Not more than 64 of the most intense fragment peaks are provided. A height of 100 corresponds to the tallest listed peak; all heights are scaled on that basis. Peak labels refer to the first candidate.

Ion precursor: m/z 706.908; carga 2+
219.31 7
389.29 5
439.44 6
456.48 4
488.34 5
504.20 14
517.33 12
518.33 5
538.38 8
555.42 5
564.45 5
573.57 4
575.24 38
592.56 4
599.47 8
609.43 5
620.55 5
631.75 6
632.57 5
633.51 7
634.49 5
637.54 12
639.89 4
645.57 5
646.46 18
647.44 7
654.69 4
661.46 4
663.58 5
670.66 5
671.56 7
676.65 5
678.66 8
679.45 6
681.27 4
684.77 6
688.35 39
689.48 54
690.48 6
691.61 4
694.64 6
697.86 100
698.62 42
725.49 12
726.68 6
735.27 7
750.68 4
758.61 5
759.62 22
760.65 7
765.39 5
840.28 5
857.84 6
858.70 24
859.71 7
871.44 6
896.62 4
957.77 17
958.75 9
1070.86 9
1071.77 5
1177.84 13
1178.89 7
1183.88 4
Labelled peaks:
mz,ion
439.44,b_4-NH3
456.48,b_4
517.33,y_4
518.33,y_4 13C
592.56,y_10 2+
637.54,b_6-NH3
646.46,y_5
647.44,y_5 13C
654.69,b_6
697.86,p-H2O 2+
750.68,b_7-NH3
759.62,y_6
760.65,y_6 13C
858.70,y_7
859.71,y_7 13C
957.77,y_8
958.75,y_8 13C
1070.86,y_9
1071.77,y_9 13C
1183.88,y_10
Sequence: QTIIVVLEN[+0.9840]VQR
Reliability: fair, 70%
Next best: QTIIVVLENVQ[+0.9840]R (speculative, 30%)
These differ only in where the modification sits.
Neutral mass: 1411.801 Da

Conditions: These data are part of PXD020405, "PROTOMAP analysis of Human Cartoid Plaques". Organism of origin: Homo sapiens. The sample: material: carotid atherosclerotic plaque tissue; clinical group: carotid atherosclerosis; method: SDS-PAGE in-gel tryptic digest, label-free LC-MS/MS; fraction: gel band 7. Enzyme used for proteolysis: trypsin. Fragmented by CID. Fragment tolerance: 0.5 m/z.